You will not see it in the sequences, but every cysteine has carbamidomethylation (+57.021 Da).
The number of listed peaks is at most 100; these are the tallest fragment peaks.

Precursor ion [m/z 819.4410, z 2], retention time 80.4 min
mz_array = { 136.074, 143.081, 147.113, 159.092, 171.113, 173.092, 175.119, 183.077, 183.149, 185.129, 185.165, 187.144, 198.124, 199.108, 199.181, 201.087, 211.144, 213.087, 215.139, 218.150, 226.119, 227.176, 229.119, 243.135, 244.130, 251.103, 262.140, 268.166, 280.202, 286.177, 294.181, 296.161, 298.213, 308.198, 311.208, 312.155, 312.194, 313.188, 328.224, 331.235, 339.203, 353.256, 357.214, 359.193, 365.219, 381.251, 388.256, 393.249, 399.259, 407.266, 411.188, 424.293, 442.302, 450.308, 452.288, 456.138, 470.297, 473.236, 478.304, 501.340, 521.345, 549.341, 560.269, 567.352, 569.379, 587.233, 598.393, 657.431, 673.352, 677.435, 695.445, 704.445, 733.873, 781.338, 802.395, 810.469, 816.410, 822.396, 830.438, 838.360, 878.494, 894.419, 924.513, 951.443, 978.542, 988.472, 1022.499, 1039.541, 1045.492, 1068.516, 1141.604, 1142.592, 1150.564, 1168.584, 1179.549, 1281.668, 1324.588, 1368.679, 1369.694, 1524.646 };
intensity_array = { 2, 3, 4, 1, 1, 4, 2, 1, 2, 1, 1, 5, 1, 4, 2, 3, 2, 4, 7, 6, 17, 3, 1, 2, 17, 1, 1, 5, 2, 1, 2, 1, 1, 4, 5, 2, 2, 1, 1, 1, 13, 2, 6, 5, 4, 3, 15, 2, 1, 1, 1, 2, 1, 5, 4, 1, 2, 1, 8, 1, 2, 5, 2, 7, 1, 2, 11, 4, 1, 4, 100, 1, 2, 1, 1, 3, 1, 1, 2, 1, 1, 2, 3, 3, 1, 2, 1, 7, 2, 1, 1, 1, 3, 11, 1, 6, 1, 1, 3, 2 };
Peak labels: 695.445 [y7+]; 226.119 [b3-H2O+]; 244.130 [b3+]; 388.256 [y4+]; 339.203 [b4-H2O+]; 598.393 [y6+]; 1168.584 [y11+]; 478.304 [int PPIGL]; 1039.541 [y10+]; 215.139 [int TL]; 1281.668 [y12+]; 218.150 [y2+]; 357.214 [b4+]; 268.166 [int PIG]; 187.144 [int TL-CO]; 549.341 [int PPIGLA]; 365.219 [int PPIG]; 147.113 [y1+]; 308.198 [int PPI]; 452.288 [b5-H2O+]; 173.092 [int AT]; 213.087 [int DP]; 924.513 [y9+]; 1150.564 [y11-H2O+]; 381.251 [int PIGL]; 143.081 [b2+]; 810.469 [y8+]; 227.176 [int LL]; 199.181 [int LL-CO]; 243.135 [int LE]; 470.297 [b5+]; 183.149 [int PI-CO]; 211.144 [int PI]; 328.224 [int TLL]; 185.129 [int LA]; 442.302 [a5+]; 501.340 [y5+]; 171.113 [int IG]; 331.235 [y3+]; 399.259 [int ATLL]; 286.177 [int ATL]
Possible peptides:
  AATLLEDNDPPIGLAK (confidence 99%)
Modifications: none
Theoretical neutral mass: 1636.8672 Da
Error: +0.1 ppm
Protein match: Protein disulfide-isomerase (g.28161, A0A1B6EMG6)
Protein positions: 61-76
Neutral mass: 1636.867 Da

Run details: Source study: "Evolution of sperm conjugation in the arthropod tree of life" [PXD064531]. Enzymatic digestion was performed using trypsin. These spectra were measured on Orbitrap Fusion Lumos.